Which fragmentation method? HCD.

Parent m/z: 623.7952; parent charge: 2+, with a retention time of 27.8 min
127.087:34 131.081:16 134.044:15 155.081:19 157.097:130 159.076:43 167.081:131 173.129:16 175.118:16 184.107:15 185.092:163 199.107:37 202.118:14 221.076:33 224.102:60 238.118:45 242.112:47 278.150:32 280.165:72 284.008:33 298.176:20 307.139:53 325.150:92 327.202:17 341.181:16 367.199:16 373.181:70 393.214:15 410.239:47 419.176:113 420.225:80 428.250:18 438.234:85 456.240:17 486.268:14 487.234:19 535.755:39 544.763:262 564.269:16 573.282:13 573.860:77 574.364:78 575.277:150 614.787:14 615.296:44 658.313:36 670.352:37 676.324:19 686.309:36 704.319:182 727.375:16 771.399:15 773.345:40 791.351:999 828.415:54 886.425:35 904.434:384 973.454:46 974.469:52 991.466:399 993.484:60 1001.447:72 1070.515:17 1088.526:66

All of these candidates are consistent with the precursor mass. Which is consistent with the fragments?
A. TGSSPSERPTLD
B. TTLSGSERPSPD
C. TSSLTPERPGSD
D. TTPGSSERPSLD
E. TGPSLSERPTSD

E; TGPSLSERPTSD. The number of matched b and y ions is 5 for A, 3 for B, 3 for C, 2 for D and 13 for E.

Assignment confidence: very high
Fragment matches:
127.09,int GP-CO
131.08,a2+
134.04,y1+
155.08,int GP
157.10,int PS-CO
159.08,b2+
167.08,int PS-H2O
185.09,int PS
199.11,int PT
221.08,y2+
224.10,int GPS-H2O
238.12,b3-H2O+
242.11,int GPS
280.17,int PSL-H2O
298.18,int PSL
325.15,b4-H2O+
373.18,int SER
419.18,y4+
428.25,a5+
438.23,b5-H2O+
456.24,b5+
486.27,int LSER
487.23,y9-H2O++
535.76,y10-H2O++
544.76,y10++
564.27,y11-H2O++
575.28,y5+
614.79,precursor-H2O++
670.35,int PSLSER
686.31,y6-H2O+
704.32,y6+
773.35,y7-H2O+
791.35,y7+
828.42,b8+
886.43,y8-H2O+
904.43,y8+
973.45,y9-H2O+
991.47,y9+
1070.52,y10-H2O+
1088.53,y10+